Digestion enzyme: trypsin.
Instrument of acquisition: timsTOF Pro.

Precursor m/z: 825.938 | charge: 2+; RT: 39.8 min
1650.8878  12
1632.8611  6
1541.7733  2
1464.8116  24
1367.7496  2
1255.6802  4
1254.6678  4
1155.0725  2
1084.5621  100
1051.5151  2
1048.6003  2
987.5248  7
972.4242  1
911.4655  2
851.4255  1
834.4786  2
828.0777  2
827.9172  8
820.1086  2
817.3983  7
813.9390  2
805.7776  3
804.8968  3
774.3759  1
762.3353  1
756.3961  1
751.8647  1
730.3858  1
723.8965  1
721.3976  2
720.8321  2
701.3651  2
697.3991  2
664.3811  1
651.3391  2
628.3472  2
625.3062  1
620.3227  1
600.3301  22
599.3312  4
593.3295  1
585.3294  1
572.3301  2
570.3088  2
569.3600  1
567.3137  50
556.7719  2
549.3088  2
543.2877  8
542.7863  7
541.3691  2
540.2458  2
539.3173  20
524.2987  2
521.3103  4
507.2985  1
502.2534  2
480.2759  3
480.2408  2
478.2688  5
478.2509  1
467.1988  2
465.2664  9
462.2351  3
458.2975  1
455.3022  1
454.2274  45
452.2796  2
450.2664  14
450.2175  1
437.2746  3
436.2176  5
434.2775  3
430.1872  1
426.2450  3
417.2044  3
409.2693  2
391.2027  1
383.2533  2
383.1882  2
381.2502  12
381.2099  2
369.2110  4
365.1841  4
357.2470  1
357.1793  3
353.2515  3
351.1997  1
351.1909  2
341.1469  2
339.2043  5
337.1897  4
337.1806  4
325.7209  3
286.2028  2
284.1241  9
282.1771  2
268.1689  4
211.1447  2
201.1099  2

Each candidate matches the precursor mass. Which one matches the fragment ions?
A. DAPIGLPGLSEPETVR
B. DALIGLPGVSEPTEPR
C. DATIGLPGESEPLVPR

A.

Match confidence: 0.99
Marked peaks: 730.3858 (y6) | 817.3983 (y7) | 987.5248 (y9) | 1084.5621 (y10) | 542.7863 (y10++) | 599.3312 (y11++) | 1254.6678 (y12) | 1367.7496 (y13) | 1464.8116 (y14) | 284.1241 (b3) | 454.2274 (b5) | 567.3137 (b6) | 721.3976 (b8) | 834.4786 (b9) | 723.8965 (y14-H2O++) | 436.2176 (b5-H2O) | 549.3088 (b6-H2O) | 539.3173 (a6) | 211.1447 (int. PI) | 339.2043 (int. APIG) | 381.2502 (int. PIGL) | 543.2877 (y10++ iso1) | 1255.6802 (y12 iso1)